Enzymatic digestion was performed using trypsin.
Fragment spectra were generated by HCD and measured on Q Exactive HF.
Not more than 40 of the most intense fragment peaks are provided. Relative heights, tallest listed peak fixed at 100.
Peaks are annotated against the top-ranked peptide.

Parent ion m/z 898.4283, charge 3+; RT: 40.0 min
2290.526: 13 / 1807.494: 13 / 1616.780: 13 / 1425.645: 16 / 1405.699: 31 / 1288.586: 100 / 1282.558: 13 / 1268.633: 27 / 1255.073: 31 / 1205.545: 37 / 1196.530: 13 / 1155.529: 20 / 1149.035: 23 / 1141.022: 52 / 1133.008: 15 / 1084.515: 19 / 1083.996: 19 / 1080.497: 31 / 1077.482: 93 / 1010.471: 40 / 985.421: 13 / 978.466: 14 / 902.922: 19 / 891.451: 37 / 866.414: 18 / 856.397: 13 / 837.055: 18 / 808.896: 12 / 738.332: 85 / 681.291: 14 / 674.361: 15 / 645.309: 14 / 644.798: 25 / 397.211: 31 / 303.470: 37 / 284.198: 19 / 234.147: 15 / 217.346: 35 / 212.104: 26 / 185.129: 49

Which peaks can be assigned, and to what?
234.147: y2+ +SK
397.211: y3+ +Y
738.332: y6+ +PED
1077.482: y9+ +PNQ
1288.586: y11+ +PN
644.798: y11++
1425.645: y12+ +H
902.922: y15++ +HEL
1010.471: y17++ +SQ
1083.996: y18++ +F
1141.022: y19++ +N
1205.545: y20++ +E
1255.073: y21++ +V
837.055: y21+++
185.129: b2+ +IA
284.198: b3+ +V
674.361: b6+ +ENF
1155.529: b10+
1268.633: b11+ +L
1405.699: b12+ +H
1616.780: b14+ +PN
808.896: b14++
978.466: b17++ +PNQ
1149.035: b20++ +PED
1196.530: y20-H2O++
212.104: int(PN)
681.291: int(PNQPED)

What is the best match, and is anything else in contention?
IAVENFSQHELHPNPNQPEDYSK (prob. 0.99)